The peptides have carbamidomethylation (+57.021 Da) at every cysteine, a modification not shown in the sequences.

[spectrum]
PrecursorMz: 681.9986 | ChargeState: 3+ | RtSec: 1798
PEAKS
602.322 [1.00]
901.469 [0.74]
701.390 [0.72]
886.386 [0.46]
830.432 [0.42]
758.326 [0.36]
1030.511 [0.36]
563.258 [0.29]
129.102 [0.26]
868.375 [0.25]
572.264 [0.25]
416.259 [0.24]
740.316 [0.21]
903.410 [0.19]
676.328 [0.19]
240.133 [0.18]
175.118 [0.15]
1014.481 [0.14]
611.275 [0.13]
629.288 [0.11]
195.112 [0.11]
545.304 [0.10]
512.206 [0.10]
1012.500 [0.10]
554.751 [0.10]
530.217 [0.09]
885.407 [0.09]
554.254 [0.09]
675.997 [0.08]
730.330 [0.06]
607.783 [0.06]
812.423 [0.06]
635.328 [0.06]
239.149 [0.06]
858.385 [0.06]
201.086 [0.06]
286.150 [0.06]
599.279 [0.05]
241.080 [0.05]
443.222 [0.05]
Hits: {"EEDRVEQKEAEVGELQR": "very strong"}
PTMs: none
Elemental formula: C83H138N26O34
Calculated mass: 2042.9869 Da
Bond coverage: 12 of 16
Source protein: Tuftelin (TUFT1, Q9NNX1)
Position in protein: 218-234
Organism: Homo sapiens
Neutral mass: 2042.974 Da
Residues the ladder does not order: E1-R4, L15-Q16
Labelled peaks: 602.322 (y(5)), 901.469 (y(8)), 701.390 (y(6)), 886.386 (b(7)), 830.432 (y(7)), 758.326 (b(6)), 1030.511 (y(9)), 563.258 (b(9)-H2O 2+), 868.375 (b(7)-H2O), 572.264 (b(9) 2+), 416.259 (y(3)), 740.316 (b(6)-H2O), 676.328 (parent-NH3 3+), 175.118 (y(1)), 1014.481 (b(8)), 611.275 (b(5)-H2O), 629.288 (b(5)), 545.304 (y(4)), 512.206 (b(4)-H2O), 1012.500 (y(9)-H2O), 530.217 (b(4)), 675.997 (parent-H2O 3+), 730.330 (a(6)), 607.783 (b(10) 2+), 812.423 (y(7)-H2O), 635.328 (y(11)-NH3 2+), 858.385 (a(7)), 201.086 (EA internal), 286.150 (y(2)-NH3), 241.080 (b(2)-H2O)

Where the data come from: The analysed material came from Homo sapiens. The protease here was trypsin. Fragmented using HCD.